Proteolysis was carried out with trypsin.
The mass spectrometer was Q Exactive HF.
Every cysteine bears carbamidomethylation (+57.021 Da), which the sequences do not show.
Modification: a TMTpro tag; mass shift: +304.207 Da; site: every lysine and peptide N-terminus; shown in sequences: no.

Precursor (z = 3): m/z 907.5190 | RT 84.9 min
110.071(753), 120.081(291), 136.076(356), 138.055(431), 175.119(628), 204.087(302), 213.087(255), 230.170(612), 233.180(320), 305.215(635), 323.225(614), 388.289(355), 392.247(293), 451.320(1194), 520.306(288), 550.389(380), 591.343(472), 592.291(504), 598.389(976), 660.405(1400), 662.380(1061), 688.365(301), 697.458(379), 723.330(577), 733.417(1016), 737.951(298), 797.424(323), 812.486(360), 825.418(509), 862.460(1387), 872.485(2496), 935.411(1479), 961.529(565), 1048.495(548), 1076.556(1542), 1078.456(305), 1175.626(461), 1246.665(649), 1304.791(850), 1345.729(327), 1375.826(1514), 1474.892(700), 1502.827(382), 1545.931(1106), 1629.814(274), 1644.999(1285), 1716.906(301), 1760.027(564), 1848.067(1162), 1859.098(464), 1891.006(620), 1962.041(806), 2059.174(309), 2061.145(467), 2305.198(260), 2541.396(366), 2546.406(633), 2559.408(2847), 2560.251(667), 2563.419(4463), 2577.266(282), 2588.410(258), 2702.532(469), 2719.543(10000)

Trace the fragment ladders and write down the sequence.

Given a precursor m/z of 907.5190 and a charge of 3+, the neutral mass equals 2719.535 Da.

y ions in order from the C-terminus, measured from water plus a proton (19.018):
y1 175.119: +156.101 = R
y 660.405: +485.286 = a gap, not read here
y 872.485: +212.080 = perhaps D + P (order unknown)
y 1304.791: +432.306 = K(+304.21)
y 1375.826: +71.035 = A
y 1474.892: +99.066 = V
y 1545.931: +71.039 = A
y 1644.999: +99.068 = V
y 1760.027: +115.028 = D
y 1859.098: +99.071 = V
y 2059.174: +200.076 = perhaps A + E (order unknown)
The last y ion falls 661.37 short of MH+, which corresponds to a gap, not read here

b ladder (N-terminus first), start = proton (1.007):
b1 392.247: +391.240 = S with the terminal +304.21
b2 520.306: +128.059 = Q
b3 591.343: +71.037 = A
b4 662.380: +71.037 = A
b5 733.417: +71.037 = A
b6 862.460: +129.043 = E
b7 961.529: +99.069 = V
b8 1076.556: +115.027 = D
b9 1175.626: +99.070 = V
b10 1246.665: +71.039 = A
b11 1345.729: +99.064 = V
b 2061.145: +715.416 = a gap, not read here

Result: SQAAAEVDVAVAK[212.080][485.286]R, incomplete where a mass is shown.

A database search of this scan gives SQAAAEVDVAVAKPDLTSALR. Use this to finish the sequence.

Gap 212.080 -> PD (212.080)
Gap 485.286 -> LTSAL (485.285)
Whole peptide: calculated 2719.537 Da, measured 2719.535.

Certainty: almost certain
Marked peaks: y1 = 175.119; intact tag = 305.215; b1 = 392.247; b2 = 520.306; b3 = 591.343; y6 = 660.405; b4 = 662.380; b5 = 733.417; y11(2+) = 737.951; b6 = 862.460; y8 = 872.485; b7 = 961.529; b8 = 1076.556; b9 = 1175.626; b10 = 1246.665; y9 = 1304.791; b11 = 1345.729; y10 = 1375.826; y11 = 1474.892; y12 = 1545.931; y13 = 1644.999; y14 = 1760.027; y15 = 1859.098; y17 = 2059.174; b15 = 2061.145